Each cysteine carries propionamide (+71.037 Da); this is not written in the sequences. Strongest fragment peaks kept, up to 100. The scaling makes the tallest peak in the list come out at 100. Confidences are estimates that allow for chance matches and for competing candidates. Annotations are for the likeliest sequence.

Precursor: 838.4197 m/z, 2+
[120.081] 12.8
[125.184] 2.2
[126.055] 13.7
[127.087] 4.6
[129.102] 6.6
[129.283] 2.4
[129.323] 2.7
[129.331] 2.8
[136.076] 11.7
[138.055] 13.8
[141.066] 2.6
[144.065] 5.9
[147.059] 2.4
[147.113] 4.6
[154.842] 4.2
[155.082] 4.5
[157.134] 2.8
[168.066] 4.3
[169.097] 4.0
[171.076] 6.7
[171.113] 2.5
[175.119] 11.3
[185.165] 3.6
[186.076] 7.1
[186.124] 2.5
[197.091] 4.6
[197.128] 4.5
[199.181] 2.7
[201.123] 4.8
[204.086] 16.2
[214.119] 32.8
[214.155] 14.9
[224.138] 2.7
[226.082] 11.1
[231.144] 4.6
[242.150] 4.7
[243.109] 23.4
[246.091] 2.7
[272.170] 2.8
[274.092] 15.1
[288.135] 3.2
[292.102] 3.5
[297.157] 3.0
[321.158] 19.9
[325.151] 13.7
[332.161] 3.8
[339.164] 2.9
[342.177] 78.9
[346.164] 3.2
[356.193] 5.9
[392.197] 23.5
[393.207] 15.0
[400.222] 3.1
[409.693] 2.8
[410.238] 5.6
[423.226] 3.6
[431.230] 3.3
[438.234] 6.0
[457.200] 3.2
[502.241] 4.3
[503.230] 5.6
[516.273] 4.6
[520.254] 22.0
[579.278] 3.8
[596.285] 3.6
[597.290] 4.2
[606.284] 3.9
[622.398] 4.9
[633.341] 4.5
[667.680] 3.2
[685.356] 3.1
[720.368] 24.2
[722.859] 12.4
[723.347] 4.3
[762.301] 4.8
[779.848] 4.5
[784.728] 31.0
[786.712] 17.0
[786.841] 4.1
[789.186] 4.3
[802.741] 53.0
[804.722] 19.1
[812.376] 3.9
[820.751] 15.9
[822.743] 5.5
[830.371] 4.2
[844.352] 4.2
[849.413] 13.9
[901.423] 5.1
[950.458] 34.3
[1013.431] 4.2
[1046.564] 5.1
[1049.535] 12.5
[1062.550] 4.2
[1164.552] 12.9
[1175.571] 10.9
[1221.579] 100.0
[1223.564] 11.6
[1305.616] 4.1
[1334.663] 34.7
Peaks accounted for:
y1-H2O+ 129.102
y1+ 147.113
internal-IG 171.113
a2+ 186.124
b2-NH3+ 197.091
internal-VT 201.123
b2+ 214.119
internal-QI-CO 214.155
internal-QI 242.150
internal-NQ 243.109
internal-AC 246.091
y2+ 321.158
b3-NH3+ 325.151
b3+ 342.177
internal-NQI 356.193
y3+ 392.197
internal-SLQA 400.222
b4-NH3+ 438.234
y4-H2O+ 502.241
y4-NH3+ 503.230
y4+ 520.254
y5+ 633.341
y6+ 720.368
y13-H2O++ 722.859
y13-NH3++ 723.347
y7+ 849.413
y8+ 950.458
y9+ 1049.535
y10+ 1164.552
y11+ 1221.579
y12+ 1334.663
Proposed peptide: VNQIGS(fo)VTESLQACK, 65%; or VNQIGS(fo)VTESIQACK, 25%
I/L variants: identical fragment masses.
Precursor neutral mass: 1674.825 Da

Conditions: Sample species: Homo sapiens. Recorded for this sample: material: brain tissue, Brodmann area 39; extract: sarkosyl-insoluble fraction; clinical group: progressive supranuclear palsy. Proteins were subjected to digestion with trypsin. Instrument used: Q Exactive HF. Fragmentation used: HCD.